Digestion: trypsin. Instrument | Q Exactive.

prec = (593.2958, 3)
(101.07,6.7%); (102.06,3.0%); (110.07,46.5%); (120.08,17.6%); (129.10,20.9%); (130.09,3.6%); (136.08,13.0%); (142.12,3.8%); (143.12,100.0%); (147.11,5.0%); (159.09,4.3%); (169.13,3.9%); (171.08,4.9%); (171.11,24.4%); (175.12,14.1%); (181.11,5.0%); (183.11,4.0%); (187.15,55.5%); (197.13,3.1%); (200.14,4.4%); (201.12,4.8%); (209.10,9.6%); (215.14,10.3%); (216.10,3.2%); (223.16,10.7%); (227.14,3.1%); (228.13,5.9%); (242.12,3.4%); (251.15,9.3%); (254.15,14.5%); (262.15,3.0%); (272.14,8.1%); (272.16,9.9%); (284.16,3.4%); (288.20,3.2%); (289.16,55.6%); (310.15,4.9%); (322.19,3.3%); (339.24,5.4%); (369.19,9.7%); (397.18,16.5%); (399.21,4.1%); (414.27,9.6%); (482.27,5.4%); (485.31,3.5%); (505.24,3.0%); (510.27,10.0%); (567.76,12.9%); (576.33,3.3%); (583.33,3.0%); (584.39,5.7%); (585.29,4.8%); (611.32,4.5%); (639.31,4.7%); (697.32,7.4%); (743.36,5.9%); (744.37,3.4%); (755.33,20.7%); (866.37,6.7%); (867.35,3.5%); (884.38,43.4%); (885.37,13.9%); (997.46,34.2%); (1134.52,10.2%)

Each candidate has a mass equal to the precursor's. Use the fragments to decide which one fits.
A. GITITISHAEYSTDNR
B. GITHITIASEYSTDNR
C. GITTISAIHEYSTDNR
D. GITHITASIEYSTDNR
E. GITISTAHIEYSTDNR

Candidate E.

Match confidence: 99%
Fragment annotation:
| m/z | ion |
|---|---|
| 143.12 | a2 |
| 289.16 | y2 |
| 187.15 | internal IT-CO |
| 110.07 | imm(H) |
| 884.38 | y7 |
| 997.46 | y8 |
| 171.11 | b2 |
| 755.33 | y6 |
| 397.18 | internal STAH |
| 254.15 | b3-H2O |
| 175.12 | y1 |
| 136.08 | imm(Y) |
| 567.76 | y9 2+ |
| 223.16 | internal HI-CO |
| 215.14 | internal IT |
| 1134.52 | y9 |
| 272.16 | b3 |
| 209.10 | internal AH |
| 251.15 | internal HI |
| 272.14 | y2-NH3 |
| 697.32 | y12 2+ |
| 866.37 | y7-H2O |
| 181.11 | internal AH-CO |
| 310.15 | internal TAH |
| 201.12 | internal IS |
| 183.11 | internal IS-H2O |
| 867.35 | y7-NH3 |
| 322.19 | internal AHI |
| 197.13 | internal IT-H2O |
| 102.06 | imm(E) |
| 505.24 | y4 |